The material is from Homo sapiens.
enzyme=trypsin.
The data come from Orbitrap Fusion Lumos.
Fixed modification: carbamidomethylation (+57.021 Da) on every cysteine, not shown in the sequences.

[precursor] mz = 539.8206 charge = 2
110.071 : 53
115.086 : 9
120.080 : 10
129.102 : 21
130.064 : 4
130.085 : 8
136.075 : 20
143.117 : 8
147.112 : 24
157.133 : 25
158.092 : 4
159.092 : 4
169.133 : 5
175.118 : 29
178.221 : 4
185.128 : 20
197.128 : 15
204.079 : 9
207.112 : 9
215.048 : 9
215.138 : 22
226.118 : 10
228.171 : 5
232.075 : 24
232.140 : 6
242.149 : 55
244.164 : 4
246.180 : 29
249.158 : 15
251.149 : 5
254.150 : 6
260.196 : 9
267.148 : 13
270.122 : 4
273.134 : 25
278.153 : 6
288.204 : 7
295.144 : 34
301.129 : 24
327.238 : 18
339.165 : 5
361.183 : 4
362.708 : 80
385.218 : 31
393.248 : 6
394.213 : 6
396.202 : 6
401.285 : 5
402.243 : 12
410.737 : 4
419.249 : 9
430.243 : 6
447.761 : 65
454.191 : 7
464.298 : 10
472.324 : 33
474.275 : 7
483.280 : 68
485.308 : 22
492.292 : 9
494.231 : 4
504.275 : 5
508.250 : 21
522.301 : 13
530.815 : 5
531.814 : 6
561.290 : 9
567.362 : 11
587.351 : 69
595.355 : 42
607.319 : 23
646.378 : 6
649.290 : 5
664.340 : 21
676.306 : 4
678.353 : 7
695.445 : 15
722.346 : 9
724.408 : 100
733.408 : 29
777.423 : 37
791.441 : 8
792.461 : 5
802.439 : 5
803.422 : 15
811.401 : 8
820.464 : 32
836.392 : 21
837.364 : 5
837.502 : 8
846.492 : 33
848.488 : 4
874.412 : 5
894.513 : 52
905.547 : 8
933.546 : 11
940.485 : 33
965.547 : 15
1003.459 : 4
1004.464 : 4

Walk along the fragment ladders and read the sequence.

Precursor m/z 539.8206, charge 2+, neutral mass 1077.627 Da.

Beginning at water plus a proton (19.018), read the y ions from the C-terminus:
y1 175.118: +156.100 = R
y2 288.204: +113.086 = L/I
y3 401.285: +113.081 = L/I
y4 472.324: +71.039 = A
y5 587.351: +115.027 = D
y6 724.408: +137.057 = H
y8 894.513: +170.105 = tentatively A + V, or G + L/I, order unknown
y9 965.547: +71.034 = A
MH+ exceeds the last y ion by 113.09, corresponding to L/I

For the b series, read from the N-terminus and start from a proton (1.007):
b2 185.128: +184.121 = tentatively A + L/I, order unknown
b3 242.149: +57.021 = G
b5 492.292: +250.143 = tentatively H + L/I, order unknown
b6 607.319: +115.027 = D
b7 678.353: +71.034 = A
b8 791.441: +113.088 = L/I
MH+ less water exceeds the last b ion by 269.18, corresponding to tentatively L/I + R, order unknown

Joining the ladders at b 242.149 and y 724.408: 113.08 = L/I

The sequence assigned to this spectrum is LAGLHDAILR, and its computed mass is 1077.629 Da. The ladders do not distinguish L from I.

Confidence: 99%
Peak assignments: 175.118 -> y1, 288.204 -> y2, 401.285 -> y3, 472.324 -> y4, 587.351 -> y5, 724.408 -> y6, 362.708 -> y6²⁺, 419.249 -> y7²⁺, 894.513 -> y8, 447.761 -> y8²⁺, 965.547 -> y9, 483.280 -> y9²⁺, 185.128 -> b2, 242.149 -> b3, 492.292 -> b5, 607.319 -> b6, 678.353 -> b7, 791.441 -> b8, 158.092 -> y1-NH3, 820.464 -> y7-NH3, 410.737 -> y7-NH3²⁺, 157.133 -> a2, 464.298 -> a5, 530.815 -> prec-H2O²⁺, 251.149 -> internal-LH, 110.071 -> imm. H
Likely interfering peptide: RLDPIPQLK [z=2] - 147.112 -> y1, 260.196 -> y2, 385.218 -> b3, 485.308 -> y4, 595.355 -> b5, 695.445 -> y6, 933.546 -> b8